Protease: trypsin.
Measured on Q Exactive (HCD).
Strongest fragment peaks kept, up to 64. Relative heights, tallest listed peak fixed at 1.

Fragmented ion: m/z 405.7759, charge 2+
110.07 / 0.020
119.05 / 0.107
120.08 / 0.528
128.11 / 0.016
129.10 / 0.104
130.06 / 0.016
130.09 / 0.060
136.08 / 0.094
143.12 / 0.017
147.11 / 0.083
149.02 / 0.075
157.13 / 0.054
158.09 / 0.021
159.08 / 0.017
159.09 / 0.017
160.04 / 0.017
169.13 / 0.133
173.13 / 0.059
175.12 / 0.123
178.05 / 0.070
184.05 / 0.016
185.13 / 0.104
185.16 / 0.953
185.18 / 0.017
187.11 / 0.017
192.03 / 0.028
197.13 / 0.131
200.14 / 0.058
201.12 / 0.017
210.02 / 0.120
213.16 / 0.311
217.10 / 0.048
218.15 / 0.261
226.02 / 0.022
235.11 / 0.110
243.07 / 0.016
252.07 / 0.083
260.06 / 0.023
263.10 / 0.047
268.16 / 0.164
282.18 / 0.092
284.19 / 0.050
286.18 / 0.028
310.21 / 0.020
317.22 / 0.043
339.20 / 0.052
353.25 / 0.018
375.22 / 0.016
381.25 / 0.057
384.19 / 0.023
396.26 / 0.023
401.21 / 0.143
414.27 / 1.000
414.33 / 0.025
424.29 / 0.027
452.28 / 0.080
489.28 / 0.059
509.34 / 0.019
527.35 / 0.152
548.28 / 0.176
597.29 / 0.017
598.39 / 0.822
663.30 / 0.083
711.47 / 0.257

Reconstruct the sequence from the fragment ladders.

Taking the precursor at m/z 405.7759 with its charge of 2+, we get a neutral mass of 809.537 Da.

Reading from the C-terminal end, the y series starts at water plus a proton (19.018):
y1 147.11: +128.09 = K
y2 218.15: +71.04 = A
y3 317.22: +99.07 = V
y4 414.27: +97.05 = P
y5 527.35: +113.08 = L/I
y6 598.39: +71.04 = A
y7 711.47: +113.08 = L/I
Delta (MH+ - last y): 99.07 = V

b ions, from the N-terminus, starting at a proton (1.007):
b2 213.16: +212.15 = a gap consistent with L/I + V
b3 284.19: +71.03 = A

The match is the peptide VLALPVAK. Its calculated mass is 809.537 Da. Note that the steps do not separate L from I.

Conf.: almost certain
Marked peaks:
414.27,y4
185.16,a2
598.39,y6
213.16,b2
218.15,y2
711.47,y7
268.16,int(PVA)
527.35,y5
169.13,int(PV-CO)
197.13,int(PV)
129.10,y1-H2O
185.13,int(LA)
282.18,int(ALP)
147.11,y1
130.09,y1-NH3
200.14,y2-H2O
381.25,int(ALPV)
157.13,int(LA-CO)
284.19,b3
317.22,y3
396.26,y4-H2O
310.21,int(LPV)
201.12,y2-NH3